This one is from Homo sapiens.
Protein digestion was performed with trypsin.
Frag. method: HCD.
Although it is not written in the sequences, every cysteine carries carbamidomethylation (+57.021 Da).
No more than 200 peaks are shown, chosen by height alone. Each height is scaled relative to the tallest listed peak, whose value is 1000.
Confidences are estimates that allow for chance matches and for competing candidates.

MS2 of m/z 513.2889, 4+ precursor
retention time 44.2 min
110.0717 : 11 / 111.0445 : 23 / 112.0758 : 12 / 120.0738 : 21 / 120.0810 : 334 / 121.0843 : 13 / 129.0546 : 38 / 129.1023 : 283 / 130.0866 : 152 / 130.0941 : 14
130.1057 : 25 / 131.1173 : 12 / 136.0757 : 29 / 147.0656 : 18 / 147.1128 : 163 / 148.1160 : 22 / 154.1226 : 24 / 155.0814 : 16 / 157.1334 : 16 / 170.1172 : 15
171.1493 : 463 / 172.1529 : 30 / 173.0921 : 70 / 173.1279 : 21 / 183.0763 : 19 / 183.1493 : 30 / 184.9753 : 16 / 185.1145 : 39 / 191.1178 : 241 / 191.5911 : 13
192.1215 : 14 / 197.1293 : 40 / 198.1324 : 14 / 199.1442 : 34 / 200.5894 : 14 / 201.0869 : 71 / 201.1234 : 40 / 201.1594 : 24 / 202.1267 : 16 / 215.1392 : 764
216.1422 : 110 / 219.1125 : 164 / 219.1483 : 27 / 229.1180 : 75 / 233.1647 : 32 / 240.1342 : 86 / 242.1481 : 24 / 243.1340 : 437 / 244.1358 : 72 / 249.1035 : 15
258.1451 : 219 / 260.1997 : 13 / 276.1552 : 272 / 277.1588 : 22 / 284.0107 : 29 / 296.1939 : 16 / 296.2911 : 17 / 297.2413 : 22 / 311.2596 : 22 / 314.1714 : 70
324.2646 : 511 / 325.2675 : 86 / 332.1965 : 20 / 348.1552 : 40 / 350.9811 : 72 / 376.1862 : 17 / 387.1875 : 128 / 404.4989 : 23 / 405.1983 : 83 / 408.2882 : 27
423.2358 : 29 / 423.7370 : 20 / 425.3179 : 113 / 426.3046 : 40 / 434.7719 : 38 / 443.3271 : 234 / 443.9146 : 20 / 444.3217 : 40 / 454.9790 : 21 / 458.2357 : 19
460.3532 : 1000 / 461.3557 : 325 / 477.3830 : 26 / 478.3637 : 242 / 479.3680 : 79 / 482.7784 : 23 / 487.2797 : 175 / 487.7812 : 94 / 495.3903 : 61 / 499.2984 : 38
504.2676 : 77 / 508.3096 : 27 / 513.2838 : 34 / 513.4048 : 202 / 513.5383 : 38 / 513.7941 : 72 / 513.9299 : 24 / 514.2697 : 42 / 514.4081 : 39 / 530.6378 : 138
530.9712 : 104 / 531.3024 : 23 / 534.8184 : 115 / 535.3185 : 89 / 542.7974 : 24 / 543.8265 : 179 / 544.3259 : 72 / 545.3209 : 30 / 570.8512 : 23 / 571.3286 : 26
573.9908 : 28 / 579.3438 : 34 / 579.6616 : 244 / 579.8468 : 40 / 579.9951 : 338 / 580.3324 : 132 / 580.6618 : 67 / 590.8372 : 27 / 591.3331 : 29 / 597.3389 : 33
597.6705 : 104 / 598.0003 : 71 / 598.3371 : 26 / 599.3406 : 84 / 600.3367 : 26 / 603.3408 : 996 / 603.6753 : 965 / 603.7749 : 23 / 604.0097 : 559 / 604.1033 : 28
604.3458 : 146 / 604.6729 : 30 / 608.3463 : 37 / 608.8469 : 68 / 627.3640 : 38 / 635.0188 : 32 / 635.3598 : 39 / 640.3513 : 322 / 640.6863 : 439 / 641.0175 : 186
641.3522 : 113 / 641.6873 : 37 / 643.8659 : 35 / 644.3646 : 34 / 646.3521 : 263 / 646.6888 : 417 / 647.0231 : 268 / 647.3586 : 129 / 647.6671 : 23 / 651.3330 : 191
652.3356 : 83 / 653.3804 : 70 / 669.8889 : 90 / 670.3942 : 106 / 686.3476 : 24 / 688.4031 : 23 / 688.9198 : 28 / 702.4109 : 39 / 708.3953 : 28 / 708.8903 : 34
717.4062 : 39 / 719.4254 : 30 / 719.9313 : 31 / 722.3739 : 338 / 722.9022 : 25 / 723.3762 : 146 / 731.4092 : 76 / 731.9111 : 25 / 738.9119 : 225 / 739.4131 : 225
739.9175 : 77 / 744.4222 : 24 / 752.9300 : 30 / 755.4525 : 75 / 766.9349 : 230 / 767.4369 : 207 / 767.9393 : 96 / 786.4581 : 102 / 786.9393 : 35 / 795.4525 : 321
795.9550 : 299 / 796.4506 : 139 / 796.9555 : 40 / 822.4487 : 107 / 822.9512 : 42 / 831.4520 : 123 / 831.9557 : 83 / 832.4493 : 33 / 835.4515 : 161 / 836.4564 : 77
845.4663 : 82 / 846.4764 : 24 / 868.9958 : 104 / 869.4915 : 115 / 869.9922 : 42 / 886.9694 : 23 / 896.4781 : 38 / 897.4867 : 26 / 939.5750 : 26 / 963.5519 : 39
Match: LEAFLGRKGDKLAFVEEK
Reliability: very strong, 99%
Mods: none; Theoretical neutral mass: 2049.1259 Da; Precursor mass error: +0.3 ppm; Matched intensity: 55%; Bonds covered: 13 of 17; Source protein: Sentrin-specific protease 8 (SENP8, Q96LD8)
Identified fragments: 147.1128 [y1], 276.1552 [y2], 405.1983 [y3], 504.2676 [y4], 651.3330 [y5], 722.3739 [y6], 835.4515 [y7], 963.5519 [y8], 738.9119 [y13²⁺], 795.4525 [y14²⁺], 530.6378 [y14³⁺], 868.9958 [y15²⁺], 579.6616 [y15³⁺], 603.3408 [y16³⁺], 646.3521 [y17³⁺], 243.1340 [b2], 314.1714 [b3], 608.3463 [b11²⁺], 129.1023 [y1-H2O], 130.0866 [y1-NH3], 258.1451 [y2-H2O], 387.1875 [y3-H2O], 786.9393 [y14-NH3²⁺], 599.3406 [b11-H2O²⁺], 215.1392 [a2], 173.0921 [internal EA-CO], 183.0763 [internal EA-H2O], 191.1178 [internal AF-CO], 201.0869 [internal EA], 201.1234 [internal VE-CO], 219.1125 [internal AF], 229.1180 [internal VE], 332.1965 [internal AFL], 348.1552 [internal EAF], 376.1862 [internal FVE], 120.0810 [F immonium], 121.0843 [F immonium M+1], 130.1057 [y1-H2O M+1], 148.1160 [y1 M+1], 192.1215 [internal AF-CO M+1], 216.1422 [a2 M+1], 244.1358 [b2 M+1], 277.1588 [y2 M+1], 530.9712 [y14³⁺ M+1], 531.3024 [y14³⁺ M+2], 579.9951 [y15³⁺ M+1], 580.3324 [y15³⁺ M+2], 580.6618 [y15³⁺ M+3], 603.6753 [y16³⁺ M+1], 604.0097 [y16³⁺ M+2], 604.3458 [y16³⁺ M+3], 646.6888 [y17³⁺ M+1], 647.0231 [y17³⁺ M+2], 647.3586 [y17³⁺ M+3], 652.3356 [y5 M+1], 723.3762 [y6 M+1], 739.4131 [y13²⁺ M+1], 739.9175 [y13²⁺ M+2], 795.9550 [y14²⁺ M+1], 796.4506 [y14²⁺ M+2], 796.9555 [y14²⁺ M+3], 836.4564 [y7 M+1], 869.4915 [y15²⁺ M+1], 869.9922 [y15²⁺ M+2]